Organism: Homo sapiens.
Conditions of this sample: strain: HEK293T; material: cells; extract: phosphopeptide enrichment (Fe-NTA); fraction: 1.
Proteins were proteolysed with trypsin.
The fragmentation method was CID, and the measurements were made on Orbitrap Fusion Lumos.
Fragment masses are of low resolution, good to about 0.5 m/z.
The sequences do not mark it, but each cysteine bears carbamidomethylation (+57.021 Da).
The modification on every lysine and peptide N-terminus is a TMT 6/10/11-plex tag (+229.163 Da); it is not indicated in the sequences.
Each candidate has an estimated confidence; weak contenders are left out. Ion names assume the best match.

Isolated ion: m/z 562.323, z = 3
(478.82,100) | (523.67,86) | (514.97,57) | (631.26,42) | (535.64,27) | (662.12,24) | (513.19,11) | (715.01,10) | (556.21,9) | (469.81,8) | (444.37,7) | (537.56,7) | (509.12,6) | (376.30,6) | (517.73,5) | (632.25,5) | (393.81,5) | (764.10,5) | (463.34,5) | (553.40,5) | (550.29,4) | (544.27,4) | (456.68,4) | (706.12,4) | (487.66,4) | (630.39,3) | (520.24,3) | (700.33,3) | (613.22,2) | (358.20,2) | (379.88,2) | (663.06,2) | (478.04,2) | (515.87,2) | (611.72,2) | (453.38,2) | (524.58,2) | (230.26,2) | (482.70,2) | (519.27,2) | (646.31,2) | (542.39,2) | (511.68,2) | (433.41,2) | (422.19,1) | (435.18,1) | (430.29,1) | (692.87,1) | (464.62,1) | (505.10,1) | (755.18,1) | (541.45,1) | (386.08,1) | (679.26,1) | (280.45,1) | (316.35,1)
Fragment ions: 376.30 y1; 393.81 b3++; 444.37 b4++; 463.34 y2; 478.82 b5-H3PO4++; 556.21 precursor-H2O+++; 631.26 y4; 632.25 y4 iso1; 700.33 y5-H3PO4
Leading candidate: KQATS[Phospho]PASK - probable, 95%
Modifications: phosphorylation on S5 | Calculated mass: 1683.9529 Da | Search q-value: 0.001 | Source protein: Nucleolar transcription factor 1 (UBTF, P17480) | Protein positions: 385-393 | Measured neutral mass: 1683.947 Da | Residues the ladder does not order: K1-A3, P6-A7